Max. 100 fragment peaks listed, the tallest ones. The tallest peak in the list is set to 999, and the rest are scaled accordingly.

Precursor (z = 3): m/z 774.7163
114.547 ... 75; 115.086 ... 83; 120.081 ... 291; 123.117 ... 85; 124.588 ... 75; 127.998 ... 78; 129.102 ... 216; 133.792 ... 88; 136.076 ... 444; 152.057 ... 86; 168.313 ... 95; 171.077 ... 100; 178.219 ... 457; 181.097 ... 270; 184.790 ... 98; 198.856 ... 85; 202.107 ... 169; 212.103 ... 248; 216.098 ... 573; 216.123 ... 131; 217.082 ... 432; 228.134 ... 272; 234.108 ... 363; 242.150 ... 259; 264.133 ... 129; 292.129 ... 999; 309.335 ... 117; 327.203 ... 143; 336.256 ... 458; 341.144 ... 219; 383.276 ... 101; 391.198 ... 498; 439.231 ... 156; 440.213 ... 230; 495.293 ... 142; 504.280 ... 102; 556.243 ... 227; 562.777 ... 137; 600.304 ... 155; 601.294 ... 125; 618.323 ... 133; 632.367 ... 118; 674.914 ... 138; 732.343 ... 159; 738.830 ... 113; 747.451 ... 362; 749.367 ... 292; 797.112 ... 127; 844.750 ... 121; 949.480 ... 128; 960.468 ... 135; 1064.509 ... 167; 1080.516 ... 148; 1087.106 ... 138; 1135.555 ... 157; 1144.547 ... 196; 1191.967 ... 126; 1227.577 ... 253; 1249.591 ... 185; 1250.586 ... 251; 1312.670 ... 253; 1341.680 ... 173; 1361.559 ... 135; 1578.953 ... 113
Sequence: YQVLNMPNLNADQRNGFIQS 0.99
Molecular formula: C100H156N30O32S | Mass error: +2.1 ppm | Explained intensity: 51% | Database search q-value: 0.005 | Protein match: Immunoglobulin G-binding protein A (spa, P38507) | Protein positions: 48-67 | Organism: Staphylococcus aureus | Observed mass: 2321.127 Da
Fragment ions: 120.081 (imm(F)), 136.076 (imm(Y)), 212.103 (int. PN), 216.098 (y2-H2O), 217.082 (y2-NH3), 228.134 (int. QV), 234.108 (y2), 242.150 (int. IQ), 264.133 (a2), 292.129 (b2), 327.203 (int. VLN), 391.198 (b3), 439.231 (int. PNLN), 504.280 (b4), 601.294 (b5-NH3), 618.323 (b5), 732.343 (b6-NH3), 749.367 (b6), 949.480 (y8), 960.468 (b8), 1064.509 (y9), 1135.555 (y10), 1249.591 (y11), 1250.586 (y11 M+1)

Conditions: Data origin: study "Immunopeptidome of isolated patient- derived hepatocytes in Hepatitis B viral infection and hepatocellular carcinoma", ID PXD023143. The analysed material came from Homo sapiens. Sample details: extract: HLA-I bound peptides (immunoprecipitation). Peptides analyzed as is, no protease digest. Which instrument and fragmentation? Orbitrap Fusion Lumos and HCD.